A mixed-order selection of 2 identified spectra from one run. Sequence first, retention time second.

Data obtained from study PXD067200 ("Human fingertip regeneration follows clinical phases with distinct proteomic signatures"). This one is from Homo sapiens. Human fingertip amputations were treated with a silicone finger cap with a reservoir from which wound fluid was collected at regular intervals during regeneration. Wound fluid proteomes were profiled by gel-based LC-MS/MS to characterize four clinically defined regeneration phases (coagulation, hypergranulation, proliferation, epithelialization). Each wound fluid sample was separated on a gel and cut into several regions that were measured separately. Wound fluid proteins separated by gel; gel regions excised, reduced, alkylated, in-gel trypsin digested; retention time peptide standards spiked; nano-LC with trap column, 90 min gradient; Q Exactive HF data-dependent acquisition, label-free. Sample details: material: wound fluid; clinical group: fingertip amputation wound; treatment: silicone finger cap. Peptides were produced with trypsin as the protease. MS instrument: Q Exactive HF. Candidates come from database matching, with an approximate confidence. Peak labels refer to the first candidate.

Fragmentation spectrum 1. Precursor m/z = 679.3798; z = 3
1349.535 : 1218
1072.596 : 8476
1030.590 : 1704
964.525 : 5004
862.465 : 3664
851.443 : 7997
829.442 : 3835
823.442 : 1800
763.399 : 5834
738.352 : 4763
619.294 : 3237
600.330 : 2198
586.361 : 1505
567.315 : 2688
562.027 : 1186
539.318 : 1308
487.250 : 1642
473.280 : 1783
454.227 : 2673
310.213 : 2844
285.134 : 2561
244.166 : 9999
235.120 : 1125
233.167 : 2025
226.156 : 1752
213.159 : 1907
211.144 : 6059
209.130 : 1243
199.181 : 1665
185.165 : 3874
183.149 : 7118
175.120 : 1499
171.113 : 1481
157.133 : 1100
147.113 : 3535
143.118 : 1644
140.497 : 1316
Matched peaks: 147.113 (y1); 183.149 (int PL-CO); 185.165 (int LV-CO); 211.144 (int PL); 213.159 (int LV); 226.156 (y2-H2O); 235.120 (y4-H2O^2); 244.166 (y2); 285.134 (b2); 310.213 (int PLV); 454.227 (int PLNE); 487.250 (y4); 567.315 (int PLNEL); 586.361 (int PLVYI); 600.330 (y5); 738.352 (b6); 763.399 (y6); 823.442 (a7); 851.443 (b7); 862.465 (y7); 964.525 (b8); 1072.596 (y9)
Call: FHPLNELIPLVYIQDPK [0.99]
Recorded at 90.0 min

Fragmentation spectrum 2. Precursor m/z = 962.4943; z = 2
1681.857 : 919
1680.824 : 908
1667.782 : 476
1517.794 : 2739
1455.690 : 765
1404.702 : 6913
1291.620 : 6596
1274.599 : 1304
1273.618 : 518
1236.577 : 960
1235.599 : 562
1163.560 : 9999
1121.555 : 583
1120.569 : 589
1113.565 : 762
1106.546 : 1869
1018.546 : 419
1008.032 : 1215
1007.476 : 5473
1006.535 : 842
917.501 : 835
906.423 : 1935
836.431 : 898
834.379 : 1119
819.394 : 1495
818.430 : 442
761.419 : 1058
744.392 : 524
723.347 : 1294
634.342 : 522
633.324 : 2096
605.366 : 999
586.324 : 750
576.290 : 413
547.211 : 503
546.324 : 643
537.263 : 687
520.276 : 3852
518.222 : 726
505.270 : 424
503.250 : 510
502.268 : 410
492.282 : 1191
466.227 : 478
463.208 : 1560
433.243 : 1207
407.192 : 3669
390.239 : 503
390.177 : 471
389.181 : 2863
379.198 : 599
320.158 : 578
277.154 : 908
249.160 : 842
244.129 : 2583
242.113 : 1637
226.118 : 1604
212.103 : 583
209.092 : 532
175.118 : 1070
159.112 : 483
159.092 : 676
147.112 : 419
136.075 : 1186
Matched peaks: 136.075 (immonium Y); 159.092 (immonium W); 175.118 (y1); 226.118 (b2-H2O); 244.129 (b2); 249.160 (int YI-CO); 277.154 (int YI); 379.198 (a3); 389.181 (b3-H2O); 390.239 (int YIL); 407.192 (b3); 463.208 (y4); 492.282 (a4); 502.268 (b4-H2O); 503.250 (b4-NH3); 520.276 (b4); 576.290 (y5); 744.392 (b6-NH3); 761.419 (b6); 818.430 (b7); 819.394 (y7); 906.423 (y8); 917.501 (b8); 1007.476 (y9); 1018.546 (b9); 1106.546 (y10); 1163.560 (y11); 1273.618 (y12-H2O); 1274.599 (y12-NH3); 1291.620 (y12); 1404.702 (y13); 1517.794 (y14)
Call: DKYILQGVTSWGLGC(cam)AR [0.99]
Recorded at 79.9 min